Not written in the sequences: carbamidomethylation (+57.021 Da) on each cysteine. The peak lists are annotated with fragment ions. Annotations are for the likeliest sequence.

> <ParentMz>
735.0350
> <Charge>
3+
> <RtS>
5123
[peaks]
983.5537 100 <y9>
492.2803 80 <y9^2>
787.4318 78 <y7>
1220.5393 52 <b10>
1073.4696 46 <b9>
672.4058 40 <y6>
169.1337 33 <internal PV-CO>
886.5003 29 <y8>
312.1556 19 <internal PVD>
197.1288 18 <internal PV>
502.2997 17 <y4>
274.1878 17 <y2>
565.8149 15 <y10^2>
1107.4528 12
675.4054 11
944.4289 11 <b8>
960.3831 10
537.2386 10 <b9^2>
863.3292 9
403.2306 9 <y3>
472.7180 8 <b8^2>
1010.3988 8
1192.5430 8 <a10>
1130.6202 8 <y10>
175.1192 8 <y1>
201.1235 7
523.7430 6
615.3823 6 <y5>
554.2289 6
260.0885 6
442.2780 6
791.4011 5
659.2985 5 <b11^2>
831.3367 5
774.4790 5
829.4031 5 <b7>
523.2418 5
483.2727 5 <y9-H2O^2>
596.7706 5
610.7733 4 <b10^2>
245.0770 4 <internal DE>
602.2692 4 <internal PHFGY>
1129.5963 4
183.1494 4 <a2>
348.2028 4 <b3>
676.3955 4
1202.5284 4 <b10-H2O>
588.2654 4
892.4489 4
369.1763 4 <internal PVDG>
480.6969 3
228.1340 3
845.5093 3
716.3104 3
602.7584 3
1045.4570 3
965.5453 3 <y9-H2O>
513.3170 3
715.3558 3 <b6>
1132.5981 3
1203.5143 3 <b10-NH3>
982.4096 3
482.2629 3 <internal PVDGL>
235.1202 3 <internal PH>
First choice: IPHFGYNDEFPVDGLVEVR, probability 99%
Elemental formula: C102H147N25O30
Matched intensity: 82%
Bond coverage: 14 of 18
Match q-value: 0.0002
Source protein: DNA repair endonuclease XPF (WBGene00107973, A0A2A6CYY8)
Taxon: Pristionchus pacificus
Residues whose order the peaks leave open: I1-H3, F4-Y6

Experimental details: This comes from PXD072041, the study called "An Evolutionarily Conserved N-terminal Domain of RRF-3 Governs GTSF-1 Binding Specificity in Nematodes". The study's record names Caenorhabditis briggsae and Pristionchus pacificus. The study tests whether the nematode GTSF-1 binds the RNA-dependent RNA polymerase RRF-3, rather than PIWI, across nematode species, and maps the binding domain. Immunoprecipitation with mass spectrometry of GTSF-1 from gravid adult lysates of C. briggsae and P. pacificus was compared with rabbit IgG control pull-downs or gtsf-1 deletion animals, with 4 biological replicates. Sample details: material: whole animals (gravid adults); genotype: wild type; treatment: IgG control (rabbit IgG); time: adult; extract: immunoprecipitation. The peptides result from digestion with trypsin. The fragmentation method was HCD, and the measurements were made on Q Exactive Plus.